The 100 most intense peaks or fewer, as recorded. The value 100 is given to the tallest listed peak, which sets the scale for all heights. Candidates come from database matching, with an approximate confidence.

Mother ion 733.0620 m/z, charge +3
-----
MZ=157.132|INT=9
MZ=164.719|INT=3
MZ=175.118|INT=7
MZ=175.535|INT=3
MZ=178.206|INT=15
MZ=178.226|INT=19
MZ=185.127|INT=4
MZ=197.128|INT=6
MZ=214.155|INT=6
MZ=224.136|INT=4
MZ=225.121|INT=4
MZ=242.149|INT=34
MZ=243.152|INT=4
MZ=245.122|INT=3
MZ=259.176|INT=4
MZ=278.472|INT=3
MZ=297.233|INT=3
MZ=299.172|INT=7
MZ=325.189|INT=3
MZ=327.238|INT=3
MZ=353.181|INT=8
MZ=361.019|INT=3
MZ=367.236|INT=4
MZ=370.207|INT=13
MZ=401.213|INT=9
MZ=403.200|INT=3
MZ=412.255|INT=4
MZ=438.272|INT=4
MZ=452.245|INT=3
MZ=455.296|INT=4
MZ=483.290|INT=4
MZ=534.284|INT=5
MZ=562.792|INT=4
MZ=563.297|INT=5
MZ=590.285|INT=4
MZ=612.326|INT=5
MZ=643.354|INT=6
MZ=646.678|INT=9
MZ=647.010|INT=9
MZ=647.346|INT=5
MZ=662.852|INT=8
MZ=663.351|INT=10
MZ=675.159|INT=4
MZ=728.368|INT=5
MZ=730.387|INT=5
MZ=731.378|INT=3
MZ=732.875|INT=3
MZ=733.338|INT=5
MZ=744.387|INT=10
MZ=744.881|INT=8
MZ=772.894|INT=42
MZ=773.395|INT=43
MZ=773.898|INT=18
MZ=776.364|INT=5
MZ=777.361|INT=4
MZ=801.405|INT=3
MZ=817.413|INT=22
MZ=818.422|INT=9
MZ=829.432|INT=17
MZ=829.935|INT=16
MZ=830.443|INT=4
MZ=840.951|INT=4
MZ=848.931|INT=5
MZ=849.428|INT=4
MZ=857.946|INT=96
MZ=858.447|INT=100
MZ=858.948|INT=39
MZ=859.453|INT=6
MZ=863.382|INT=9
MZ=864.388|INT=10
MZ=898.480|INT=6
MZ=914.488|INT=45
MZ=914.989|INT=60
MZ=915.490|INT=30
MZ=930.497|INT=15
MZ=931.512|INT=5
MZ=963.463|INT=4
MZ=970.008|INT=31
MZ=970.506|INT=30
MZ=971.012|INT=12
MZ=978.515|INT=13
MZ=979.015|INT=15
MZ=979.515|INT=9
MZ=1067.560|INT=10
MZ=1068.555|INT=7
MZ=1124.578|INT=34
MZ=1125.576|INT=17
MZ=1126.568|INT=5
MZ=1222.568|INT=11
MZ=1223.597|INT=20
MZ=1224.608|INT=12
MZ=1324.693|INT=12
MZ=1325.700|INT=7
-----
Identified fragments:
175.118  y1 +R
401.213  y3 +PE
643.354  y4 +K[GG]
730.387  y5 +S
817.413  y6 +S
930.497  y7 +L
1067.560  y8 +H
534.284  y8++
1124.578  y9 +G
562.792  y9++
612.326  y10++ +V
1324.693  y11 +T
662.852  y11++
744.387  y12++ +Y
772.894  y13++ +G
829.432  y14++ +I
857.946  y15++ +G
914.488  y16++ +L
978.515  y17++ +Q
242.149  b3 +GAI
370.207  b4 +Q
483.290  b5 +L
970.008  y17-NH3++
224.136  b3-H2O
353.181  b4-NH3
214.155  a3
455.296  a5
157.132  int. AI-CO
185.127  int. AI
299.172  int. QLG
412.255  int. IQLG
243.152  b3 iso1
563.297  y9++ iso1
663.351  y11++ iso1
773.395  y13++ iso1
773.898  y13++ iso2
818.422  y6 iso1
829.935  y14++ iso1
830.443  y14++ iso2
858.447  y15++ iso1
858.948  y15++ iso2
859.453  y15++ iso3
914.989  y16++ iso1
915.490  y16++ iso2
970.506  y17-NH3++ iso1
971.012  y17-NH3++ iso2
979.015  y17++ iso1
979.515  y17++ iso2
1068.555  y8 iso1
1125.576  y9 iso1
1325.700  y11 iso1
Likeliest peptide: GAIQLGIGYTVGHLSSK[GG]PER
Assignment confidence: 99%
Modified residues: a diglycine remnant of ubiquitin on K17; Molecular formula: C96H157N29O30; Calculated monoisotopic mass: 2196.1651 Da; Precursor mass error: -0.4 ppm; Backbone bonds with an ion: 16 of 19; Protein match: Phosphatidylinositol 4-phosphate 5-kinase type-1 gamma (PIP5K1C, O60331); Position in protein: 81-100; Organism: Homo sapiens; Residues the ladder does not order: G1-I3, P18-E19

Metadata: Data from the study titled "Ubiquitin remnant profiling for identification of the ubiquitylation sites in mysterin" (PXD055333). In terms of species, the sample is from Homo sapiens. The study maps ubiquitylation sites in the ubiquitin ligase mysterin by ubiquitin remnant (K-ε-GG) profiling. HEK293T cells transiently expressed FLAG-tagged wild-type mysterin or its RING finger, RZ finger, ATPase, or combined mutants, or an empty mock control, each in duplicate. Sample conditions: strain: HEK293T; material: cells; genotype: mysterin RZ finger mutant (H4509A) overexpression; extract: K-ε-GG ubiquitin remnant peptide enrichment. The peptides come from proteins digested with trypsin. Spectra from Orbitrap Fusion Lumos, fragmentation method HCD.